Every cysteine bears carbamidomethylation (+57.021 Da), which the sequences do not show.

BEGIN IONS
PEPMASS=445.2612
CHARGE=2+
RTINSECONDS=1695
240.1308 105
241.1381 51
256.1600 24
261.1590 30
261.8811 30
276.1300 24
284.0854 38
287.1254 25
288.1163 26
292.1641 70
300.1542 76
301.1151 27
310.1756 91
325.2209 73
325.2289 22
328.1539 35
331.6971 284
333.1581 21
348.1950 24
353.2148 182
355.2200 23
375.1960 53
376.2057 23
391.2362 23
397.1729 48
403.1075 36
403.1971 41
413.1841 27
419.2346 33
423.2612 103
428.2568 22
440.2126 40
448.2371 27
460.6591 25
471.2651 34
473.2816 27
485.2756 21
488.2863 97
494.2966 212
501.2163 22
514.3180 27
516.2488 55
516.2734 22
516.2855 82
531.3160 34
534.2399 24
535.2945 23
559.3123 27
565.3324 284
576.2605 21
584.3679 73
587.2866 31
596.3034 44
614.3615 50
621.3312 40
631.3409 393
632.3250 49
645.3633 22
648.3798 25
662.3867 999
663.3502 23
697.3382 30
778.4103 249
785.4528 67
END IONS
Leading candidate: NLPAALYK, 99%
Molecular formula: C42H68N10O11
Theoretical neutral mass: 888.5069 Da
Protein match: prephenate dehydratase (CCNA_03028, A0A0H3CAK0)
Precursor neutral mass: 888.508 Da
Stretches of unproven order: N1-L2, Y7-K8
Peak labels: 310.18 -> y2; 423.26 -> y3; 494.30 -> y4; 565.33 -> y5; 662.39 -> y6; 331.70 -> y6++; 292.16 -> y2-H2O; 645.36 -> y6-NH3

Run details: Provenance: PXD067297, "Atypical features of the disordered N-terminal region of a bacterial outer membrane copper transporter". Sample organism: Caulobacter vibrioides NA1000. Conditions of this sample: strain: NA1000; medium: PYE. Enzyme used for proteolysis: trypsin. Instrument = timsTOF Pro.